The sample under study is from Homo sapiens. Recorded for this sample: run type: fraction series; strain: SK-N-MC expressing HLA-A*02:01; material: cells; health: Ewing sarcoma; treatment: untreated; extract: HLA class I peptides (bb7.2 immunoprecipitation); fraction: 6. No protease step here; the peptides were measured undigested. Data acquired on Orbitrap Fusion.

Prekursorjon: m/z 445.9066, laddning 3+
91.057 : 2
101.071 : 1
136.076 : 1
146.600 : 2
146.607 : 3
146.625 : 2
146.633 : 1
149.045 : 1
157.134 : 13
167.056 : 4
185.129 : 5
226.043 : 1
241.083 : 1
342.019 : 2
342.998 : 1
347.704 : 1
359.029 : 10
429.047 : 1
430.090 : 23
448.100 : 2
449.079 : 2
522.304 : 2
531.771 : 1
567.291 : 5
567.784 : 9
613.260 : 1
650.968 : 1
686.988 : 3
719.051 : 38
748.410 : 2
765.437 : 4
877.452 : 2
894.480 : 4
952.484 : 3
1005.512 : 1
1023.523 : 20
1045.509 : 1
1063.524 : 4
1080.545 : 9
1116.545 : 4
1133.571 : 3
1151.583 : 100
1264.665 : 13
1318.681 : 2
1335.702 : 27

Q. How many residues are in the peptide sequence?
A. Number of residues: 11.

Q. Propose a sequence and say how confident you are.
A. ALQEESRYLRA
Assignment confidence: strong

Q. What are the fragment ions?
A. 522.304: y4 | 765.437: y6 +SR | 894.480: y7 +E | 1023.523: y8 +E | 1151.583: y9 +Q | 1264.665: y10 +L | 185.129: b2 +AL | 748.410: y6-NH3 | 877.452: y7-NH3 | 1005.512: y8-H2O | 1133.571: y9-H2O | 567.291: y9-H2O++ | 567.784: y9-NH3++ | 157.134: a2 | 1335.702: p | 101.071: immonium Q | 136.076: immonium Y

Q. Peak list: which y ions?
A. y4, y6, y7, y8, y9 and y10.

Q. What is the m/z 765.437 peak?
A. The identity of the m/z 765.437 peak is y6: the last 6 residues (SRYLRA), charge 1+.

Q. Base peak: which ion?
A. The ion observed at m/z 1151.583 is y9. It represents the last 9 residues (QEESRYLRA), charge 1+.

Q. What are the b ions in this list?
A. b2.